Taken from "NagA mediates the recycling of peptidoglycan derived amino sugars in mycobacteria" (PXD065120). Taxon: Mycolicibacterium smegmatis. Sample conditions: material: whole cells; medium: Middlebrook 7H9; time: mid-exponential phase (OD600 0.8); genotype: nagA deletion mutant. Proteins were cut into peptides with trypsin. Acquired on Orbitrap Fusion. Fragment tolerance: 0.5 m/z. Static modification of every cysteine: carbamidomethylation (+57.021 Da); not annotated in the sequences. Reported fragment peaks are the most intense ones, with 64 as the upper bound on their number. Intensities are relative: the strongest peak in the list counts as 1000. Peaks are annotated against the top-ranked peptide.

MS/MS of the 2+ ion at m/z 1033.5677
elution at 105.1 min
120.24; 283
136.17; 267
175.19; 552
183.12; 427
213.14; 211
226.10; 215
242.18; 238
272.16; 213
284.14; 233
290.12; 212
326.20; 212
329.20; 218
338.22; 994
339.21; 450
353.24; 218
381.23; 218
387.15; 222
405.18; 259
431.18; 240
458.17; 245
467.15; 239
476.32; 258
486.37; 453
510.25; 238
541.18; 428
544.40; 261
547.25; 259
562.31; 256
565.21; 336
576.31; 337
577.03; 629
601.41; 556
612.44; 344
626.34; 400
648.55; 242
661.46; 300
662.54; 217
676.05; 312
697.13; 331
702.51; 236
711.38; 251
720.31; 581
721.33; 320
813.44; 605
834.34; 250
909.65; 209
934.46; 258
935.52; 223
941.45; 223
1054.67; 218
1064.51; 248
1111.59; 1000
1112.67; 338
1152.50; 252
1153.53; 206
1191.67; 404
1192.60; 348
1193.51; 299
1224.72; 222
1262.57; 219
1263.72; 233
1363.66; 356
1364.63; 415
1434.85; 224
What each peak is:
120.24 → imm(F)
175.19 → y1
329.20 → b4-H2O
458.17 → b5-H2O
476.32 → b5
486.37 → y4
547.25 → a6 or y10-H2O^2+
601.41 → y5
711.38 → b8-H2O
813.44 → y7
941.45 → y8
1054.67 → y9
1111.59 → y10
1112.67 → y10 13C
1224.72 → y11
1434.85 → y13
Peptide candidates:
1) AAGFEVGPLIGIQPDDLVVR - 0.99
Molecular formula: C94H152N24O28 | Monoisotopic mass: 2065.1208 Da | Mass error: +0.0 ppm | Backbone bonds with an ion: 10 of 19 | From protein: 2-dehydropantoate 2-reductase (panE, A0R5Z9) | Precursor neutral mass: 2065.121 Da | Residues whose order the peaks leave open: A1-E5, V6-G7, P8-L9, P14-D15, L17-V19